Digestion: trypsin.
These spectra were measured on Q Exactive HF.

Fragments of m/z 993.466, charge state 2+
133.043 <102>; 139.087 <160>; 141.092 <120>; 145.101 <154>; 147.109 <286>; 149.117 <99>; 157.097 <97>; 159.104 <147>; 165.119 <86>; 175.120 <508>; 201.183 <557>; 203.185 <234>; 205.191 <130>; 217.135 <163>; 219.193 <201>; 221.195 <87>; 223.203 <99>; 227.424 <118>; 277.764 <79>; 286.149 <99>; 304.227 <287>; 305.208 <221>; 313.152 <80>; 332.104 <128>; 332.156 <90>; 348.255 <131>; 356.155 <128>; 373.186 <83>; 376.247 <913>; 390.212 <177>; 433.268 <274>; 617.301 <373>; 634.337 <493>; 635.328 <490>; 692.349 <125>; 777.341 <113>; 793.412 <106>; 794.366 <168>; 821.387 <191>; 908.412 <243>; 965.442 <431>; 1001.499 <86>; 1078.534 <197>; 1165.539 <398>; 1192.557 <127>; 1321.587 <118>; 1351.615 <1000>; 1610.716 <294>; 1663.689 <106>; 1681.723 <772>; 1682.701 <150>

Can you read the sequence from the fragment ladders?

In neutral form, the 2+ precursor at m/z 993.466 has a mass of 1984.917 Da.

Series: y; read from: C-terminus; start: water plus a proton (19.018):
y1 175.120: +156.102 = R
y3 390.212: +215.092 = a gap (could be N + T, or Q + S, in either order)
y5 634.337: +244.125 = a gap (could be F + P, or L/I + M, in either order)
y6 794.366: +160.029 = C(+57.02)
y8 965.442: +171.076 = a gap (could be G + N, in either order)
y10 1165.539: +200.097 = a gap (could be A + E, or L/I + S, or T + V, in either order)
y 1351.615: +186.076 = a gap (could be W, or A + D, or E + G, in either order)
Remainder from the last y ion to MH+: 634.31 = a stretch of undetermined residues

b ladder, starting at 1.007 for a proton, read from the N-terminus:
b1 376.247: +375.240 = A with the terminal +304.21
b2 433.268: +57.021 = G
b4 635.328: +202.060 = a gap (could be A + M, or D + S, in either order)
b5 692.349: +57.021 = G
b6 821.387: +129.038 = E
b7 908.412: +87.025 = S
b9 1078.534: +170.122 = a gap (could be A + V, or G + L/I, in either order)

The complement of y 965.442 lies 113.08 from b 908.412: L/I
The complement of y 965.442 lies 57.04 from b 1078.534: G
The complement of y 794.366 lies 114.03 from b 1078.534: N

Reading, N- to C-terminus: [+304.2054]-AG<202.060>GESLGNC[+57.0215]<244.125><215.092>R (unresolved stretches are given as masses). L stands for leucine or isoleucine, which have the same mass.

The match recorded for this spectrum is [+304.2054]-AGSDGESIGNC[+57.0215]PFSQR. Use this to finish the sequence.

202.060 = SD (calculated 202.059)
244.125 = PF (calculated 244.121)
215.092 = SQ (calculated 215.091)
Calculated mass 1984.922 Da; observed 1984.917 Da.

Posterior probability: 0.99
What each peak is:
m/z 1351.615: y12
m/z 376.247: b1
m/z 175.120: y1
m/z 634.337: y5
m/z 635.328: b4
m/z 965.442: y8
m/z 1165.539: y10
m/z 617.301: y5-NH3
m/z 1610.716: y15
m/z 433.268: b2
m/z 908.412: b7
m/z 1078.534: b9
m/z 821.387: b6
m/z 390.212: y3
m/z 794.366: y6
m/z 348.255: a1
m/z 332.104: int. GNC[+57.0215]
m/z 1192.557: b10
m/z 692.349: b5
m/z 777.341: y14++
m/z 133.043: Imm-C(cam)
m/z 286.149: y2-NH3
m/z 373.186: y3-NH3